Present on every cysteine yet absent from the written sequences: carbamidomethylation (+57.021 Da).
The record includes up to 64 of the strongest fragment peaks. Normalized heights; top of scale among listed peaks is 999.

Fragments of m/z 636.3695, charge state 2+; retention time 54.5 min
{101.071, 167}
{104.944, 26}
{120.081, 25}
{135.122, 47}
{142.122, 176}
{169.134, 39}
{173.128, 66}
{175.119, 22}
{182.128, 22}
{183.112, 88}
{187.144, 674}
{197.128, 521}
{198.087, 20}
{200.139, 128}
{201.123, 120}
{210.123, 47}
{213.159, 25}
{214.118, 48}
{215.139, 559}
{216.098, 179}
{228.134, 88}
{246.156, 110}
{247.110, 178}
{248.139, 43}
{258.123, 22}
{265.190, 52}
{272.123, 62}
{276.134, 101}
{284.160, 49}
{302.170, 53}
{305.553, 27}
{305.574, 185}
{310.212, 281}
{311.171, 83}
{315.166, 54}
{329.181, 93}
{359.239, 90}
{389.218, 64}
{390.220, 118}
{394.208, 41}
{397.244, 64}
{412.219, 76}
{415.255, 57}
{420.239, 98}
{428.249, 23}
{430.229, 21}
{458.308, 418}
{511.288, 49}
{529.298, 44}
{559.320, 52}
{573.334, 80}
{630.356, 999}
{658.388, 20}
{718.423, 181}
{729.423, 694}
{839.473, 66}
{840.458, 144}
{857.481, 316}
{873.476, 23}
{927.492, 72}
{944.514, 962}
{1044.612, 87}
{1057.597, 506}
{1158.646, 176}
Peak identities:
ion	m/z
y2	246.16
y3	359.24
y4	458.31
y5	573.33
y6	630.36
y7	729.42
y8	857.48
y9	944.51
y10	1057.60
y10^2	529.30
y11	1158.65
b2	215.14
b4	415.26
y8-H2O	839.47
y8-NH3	840.46
y8-H2O^2	420.24
y9-NH3	927.49
b2-H2O	197.13
b3-H2O	310.21
b4-H2O	397.24
a2	187.14
internal LS-CO	173.13
internal LS-H2O	183.11
internal SQ-H2O	198.09
internal QV-CO	200.14
internal LS	201.12
internal VL	213.16
internal SQ	216.10
internal QV	228.13
internal VGD	272.12
internal TLS-H2O	284.16
internal TLS	302.17
internal LSQ-H2O	311.17
internal SQV	315.17
internal LSQ	329.18
internal LSQV	428.25
internal TLSQ	430.23
Q immonium	101.07
Possible sequences:
* ITLSQVGDVLRA, probability 0.99
Modified residues: none | Precursor error: -0.0 ppm | Share of listed intensity explained: 82% | Bonds covered: 10 of 11 | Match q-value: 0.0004 | Protein: Myosin light chain 1/3, skeletal muscle isoform (Myl1, P05977) | Location: 64-75 | Taxon: Mus musculus | Neutral mass: 1270.724 Da | Peptide ends: one end was not made by the enzyme

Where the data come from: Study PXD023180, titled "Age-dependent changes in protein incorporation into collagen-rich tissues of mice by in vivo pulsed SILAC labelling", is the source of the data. Origin (species): Mus musculus. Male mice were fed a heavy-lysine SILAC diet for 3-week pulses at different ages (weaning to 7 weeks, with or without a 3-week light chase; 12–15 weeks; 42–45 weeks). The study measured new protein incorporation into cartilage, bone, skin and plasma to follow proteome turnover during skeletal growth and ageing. The sample: treatment: pulsed SILAC heavy lysine diet. Proteins were proteolysed with trypsin. Method used for fragmentation: HCD.